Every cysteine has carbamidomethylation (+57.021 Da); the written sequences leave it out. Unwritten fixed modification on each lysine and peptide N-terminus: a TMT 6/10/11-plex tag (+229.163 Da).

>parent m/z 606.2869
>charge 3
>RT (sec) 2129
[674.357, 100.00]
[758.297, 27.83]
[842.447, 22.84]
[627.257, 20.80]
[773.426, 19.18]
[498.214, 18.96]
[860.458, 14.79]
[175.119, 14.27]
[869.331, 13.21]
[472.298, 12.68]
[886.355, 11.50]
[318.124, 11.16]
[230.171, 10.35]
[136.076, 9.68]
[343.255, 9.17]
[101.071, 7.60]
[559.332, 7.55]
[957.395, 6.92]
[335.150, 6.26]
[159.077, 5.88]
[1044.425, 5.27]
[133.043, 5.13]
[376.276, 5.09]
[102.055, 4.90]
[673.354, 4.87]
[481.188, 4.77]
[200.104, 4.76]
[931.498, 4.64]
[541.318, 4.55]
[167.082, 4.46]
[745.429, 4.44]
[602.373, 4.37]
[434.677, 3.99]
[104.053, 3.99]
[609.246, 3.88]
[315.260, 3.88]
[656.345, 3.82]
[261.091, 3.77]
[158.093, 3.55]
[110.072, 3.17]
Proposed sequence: LESDVSAQMEYCR
Certainty: 0.99
Elemental formula: C72[13C]4H122N19[15N]O27S2
Calculated mass: 1815.8334 Da
Precursor mass error: +3.0 ppm
Protein match: Fibrinogen beta chain (FGB, P02675)
Identified fragments:
mz,ion
674.36,b4
758.30,y5
842.45,b6-H2O
627.26,y4
773.43,b5
498.21,y3
860.46,b6
175.12,y1
869.33,y6-NH3
472.30,b2
886.36,y6
318.12,y2-NH3
230.17,cleaved tag
136.08,imm(Y)
343.26,b1
101.07,imm(Q)
559.33,b3
957.40,y7
335.15,y2
159.08,internal SA
1044.43,y8
133.04,imm(C(cam))
102.06,imm(E)
481.19,y3-NH3
200.10,internal AQ
931.50,b7
541.32,b3-H2O
745.43,a5
434.68,y6-H2O(2+)
104.05,imm(M)
609.25,y4-H2O
315.26,a1
656.35,b4-H2O
261.09,internal ME
158.09,y1-NH3

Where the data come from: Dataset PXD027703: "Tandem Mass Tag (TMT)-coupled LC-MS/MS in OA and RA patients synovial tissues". The sample was sourced from Homo sapiens. Conditions of this sample: run type: fraction series; material: synovial tissue; mixed groups: rheumatoid arthritis pools and osteoarthritis pools; extract: high pH reversed-phase peptide fraction. enzyme=trypsin. Which instrument and fragmentation? Q Exactive and HCD.